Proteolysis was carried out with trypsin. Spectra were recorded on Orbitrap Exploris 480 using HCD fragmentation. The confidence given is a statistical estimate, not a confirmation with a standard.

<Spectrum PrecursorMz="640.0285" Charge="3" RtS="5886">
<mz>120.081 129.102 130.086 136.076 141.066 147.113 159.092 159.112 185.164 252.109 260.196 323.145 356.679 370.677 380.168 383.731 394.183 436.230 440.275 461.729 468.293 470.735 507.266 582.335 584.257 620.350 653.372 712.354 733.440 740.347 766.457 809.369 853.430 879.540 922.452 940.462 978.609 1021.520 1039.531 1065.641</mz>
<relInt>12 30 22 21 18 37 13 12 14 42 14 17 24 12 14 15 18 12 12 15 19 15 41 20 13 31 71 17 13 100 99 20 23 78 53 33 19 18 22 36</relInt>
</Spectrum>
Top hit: [Carbamidomethyl]-GHQGFGVLSVILANHAIK
Confidence in the match: 0.40
Not ruled out: GH[Carbamidomethyl]QGFGVLSVILANHAIK (0.35); something unlisted (0.25)
Assignments (first sequence): {"147.113": "y1", "260.196": "y2", "468.293": "y4", "582.335": "y5", "653.372": "y6", "766.457": "y7", "383.731": "y7^2+", "879.540": "y8", "440.275": "y8^2+", "978.609": "y9", "1065.641": "y10", "252.109": "b2", "380.168": "b3", "584.257": "b5", "740.347": "b7", "370.677": "b7^2+", "853.430": "b8", "940.462": "b9", "470.735": "b9^2+", "1039.531": "b10", "129.102": "y1-18", "130.086": "y1-17", "922.452": "b9-18", "461.729": "b9-18^2+", "1021.520": "b10-18", "712.354": "a7", "323.145": "HQG internal", "394.183": "ANHA internal", "436.230": "LANH internal", "120.081": "immonium F"}